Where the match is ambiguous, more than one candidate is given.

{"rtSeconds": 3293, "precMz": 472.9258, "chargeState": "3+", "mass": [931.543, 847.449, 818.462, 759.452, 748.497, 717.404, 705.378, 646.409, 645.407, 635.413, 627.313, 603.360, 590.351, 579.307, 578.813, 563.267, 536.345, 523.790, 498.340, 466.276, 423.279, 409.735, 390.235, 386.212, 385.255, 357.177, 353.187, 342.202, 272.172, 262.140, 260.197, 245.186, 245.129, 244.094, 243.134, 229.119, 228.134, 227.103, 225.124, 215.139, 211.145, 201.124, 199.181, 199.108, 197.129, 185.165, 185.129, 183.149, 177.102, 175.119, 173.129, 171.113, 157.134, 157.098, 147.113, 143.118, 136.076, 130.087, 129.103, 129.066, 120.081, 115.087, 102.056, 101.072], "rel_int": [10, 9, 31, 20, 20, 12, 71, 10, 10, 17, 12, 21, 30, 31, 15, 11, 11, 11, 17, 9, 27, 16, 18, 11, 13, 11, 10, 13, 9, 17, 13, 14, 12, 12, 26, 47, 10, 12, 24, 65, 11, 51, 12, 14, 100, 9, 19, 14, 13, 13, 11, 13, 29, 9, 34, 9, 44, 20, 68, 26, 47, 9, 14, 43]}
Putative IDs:
  EIQDLIDSLKDK (prob. 0.99)
Mass error: +3.4 ppm; Share of listed intensity explained: 42%; Bond coverage: 9 of 11; From protein: Microtubule-actin cross-linking factor 1-like (LOC116304392, A0A6P8IUX8); Position in protein: 2901-2912
Peak assignments:
147.11  y1
262.14  y2
390.24  y3
590.35  y5
705.38  y6
818.46  y7
409.74  y7 2+
931.54  y8
466.28  y8 2+
523.79  y9 2+
243.13  b2
129.10  y1-H2O
130.09  y1-NH3
578.81  y10-H2O 2+
579.31  y10-NH3 2+
225.12  b2-H2O
627.31  b11-NH3 2+
102.06  a1
215.14  a2
342.20  int DLI
357.18  int IQD
101.07  immonium Q

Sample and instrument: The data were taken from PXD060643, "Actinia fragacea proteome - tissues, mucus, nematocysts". This one is from Actinia fragacea. Experimental condition: extract: SDT buffer protein extract, trypsin digest. Digestion protease: trypsin. Mass spectrometer: Q Exactive HF. Fragmentation method: HCD.